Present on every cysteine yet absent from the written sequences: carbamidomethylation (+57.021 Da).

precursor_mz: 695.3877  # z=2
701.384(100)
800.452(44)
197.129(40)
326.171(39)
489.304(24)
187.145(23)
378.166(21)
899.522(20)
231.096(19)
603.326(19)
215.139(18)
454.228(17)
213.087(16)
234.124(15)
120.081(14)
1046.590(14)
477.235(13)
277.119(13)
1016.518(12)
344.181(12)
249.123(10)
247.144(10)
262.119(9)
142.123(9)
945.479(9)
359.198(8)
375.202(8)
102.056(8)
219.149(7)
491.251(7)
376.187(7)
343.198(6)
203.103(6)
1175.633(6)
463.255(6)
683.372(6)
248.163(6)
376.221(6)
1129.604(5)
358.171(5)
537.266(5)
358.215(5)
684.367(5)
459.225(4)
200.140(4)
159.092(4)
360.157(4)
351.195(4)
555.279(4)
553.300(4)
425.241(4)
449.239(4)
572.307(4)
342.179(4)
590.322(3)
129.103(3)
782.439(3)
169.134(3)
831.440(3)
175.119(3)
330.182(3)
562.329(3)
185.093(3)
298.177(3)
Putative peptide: ITEFVVPDLQTK
Conf.: confident, 99%
Modifications: none | Elemental formula: C64H104N14O20 | Matched intensity: 79%
Labelled peaks: imm E 102.056 | imm F 120.081 | y1-H2O 129.103 | int PD-CO 185.093 | a2 187.145 | b2-H2O 197.129 | int TE-CO 203.103 | int PD 213.087 | b2 215.139 | int FV-CO 219.149 | int TE 231.096 | int FV 247.144 | y2 248.163 | int EF-CO 249.123 | int EF 277.119 | b3-H2O 326.171 | int LQT 343.198 | b3 344.181 | y6++ 351.195 | int TEF-H2O 360.157 | int EFV 376.187 | y3 376.221 | int TEF 378.166 | int VPDL 425.241 | int PDLQ 454.228 | a4 463.255 | int TEFV 477.235 | y4 489.304 | b4 491.251 | int PDLQT 555.279 | a5 562.329 | b5-H2O 572.307 | b5 590.322 | y6-H2O 683.372 | y6 701.384 | y7-H2O 782.439 | y7 800.452 | y8 899.522 | y9 1046.590 | y10 1175.633

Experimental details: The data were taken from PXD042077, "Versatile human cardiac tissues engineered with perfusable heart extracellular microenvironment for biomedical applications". Organism: Sus scrofa domesticus. Recorded for this sample: material: decellularized heart extracellular matrix hydrogel. Proteins were cut into peptides with trypsin. Recorded with HCD fragmentation (instrument: Q Exactive HF).